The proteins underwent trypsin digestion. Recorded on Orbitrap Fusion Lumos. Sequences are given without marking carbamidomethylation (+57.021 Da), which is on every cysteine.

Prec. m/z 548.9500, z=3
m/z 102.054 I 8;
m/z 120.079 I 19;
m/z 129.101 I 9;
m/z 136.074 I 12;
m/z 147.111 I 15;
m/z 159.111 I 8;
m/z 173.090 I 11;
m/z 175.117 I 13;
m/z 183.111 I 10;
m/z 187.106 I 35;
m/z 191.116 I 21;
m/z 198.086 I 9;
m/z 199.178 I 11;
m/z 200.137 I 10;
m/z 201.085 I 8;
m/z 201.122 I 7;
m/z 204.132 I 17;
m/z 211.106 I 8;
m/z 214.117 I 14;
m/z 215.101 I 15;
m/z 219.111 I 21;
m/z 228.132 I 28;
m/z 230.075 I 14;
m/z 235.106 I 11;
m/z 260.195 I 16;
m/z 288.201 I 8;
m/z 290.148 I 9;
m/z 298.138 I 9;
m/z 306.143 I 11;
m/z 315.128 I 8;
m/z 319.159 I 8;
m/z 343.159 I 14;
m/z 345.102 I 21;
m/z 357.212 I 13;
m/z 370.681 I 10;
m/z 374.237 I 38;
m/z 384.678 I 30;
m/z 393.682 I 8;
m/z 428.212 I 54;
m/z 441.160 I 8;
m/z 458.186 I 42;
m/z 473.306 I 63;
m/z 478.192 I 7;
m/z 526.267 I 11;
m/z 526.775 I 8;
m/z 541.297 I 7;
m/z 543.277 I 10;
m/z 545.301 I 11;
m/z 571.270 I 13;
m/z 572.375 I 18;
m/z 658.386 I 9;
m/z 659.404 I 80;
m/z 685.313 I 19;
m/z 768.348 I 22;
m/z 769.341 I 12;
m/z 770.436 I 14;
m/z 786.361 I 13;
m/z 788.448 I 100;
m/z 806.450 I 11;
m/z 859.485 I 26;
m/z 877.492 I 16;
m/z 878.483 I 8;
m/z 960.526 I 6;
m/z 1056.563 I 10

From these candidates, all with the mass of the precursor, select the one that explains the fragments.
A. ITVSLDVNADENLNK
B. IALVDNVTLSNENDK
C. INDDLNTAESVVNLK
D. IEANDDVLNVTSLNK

Choice C (INDDLNTAESVVNLK). Series b and y, matched ions: 2 for A, 1 for B, 15 for C and 3 for D.

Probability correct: 0.99
Ions assigned:
- 102.054: E immonium
- 129.101: y1-H2O
- 147.111: y1
- 159.111: int. SV-CO
- 173.090: int. TA
- 187.106: int. SV
- 200.137: a2
- 201.085: int. AE
- 211.106: b2-NH3
- 214.117: int. VN
- 228.132: b2
- 230.075: int. ND
- 260.195: y2
- 343.159: b3
- 345.102: int. NDD
- 357.212: y3-NH3
- 374.237: y3
- 441.160: b4-NH3
- 458.186: b4
- 473.306: y4
- 543.277: p-NH3^3+
- 571.270: b5
- 572.375: y5
- 659.404: y6
- 685.313: b6
- 768.348: b7-H2O
- 770.436: y7-H2O
- 786.361: b7
- 788.448: y7
- 859.485: y8
- 960.526: y9
- 1056.563: y10-H2O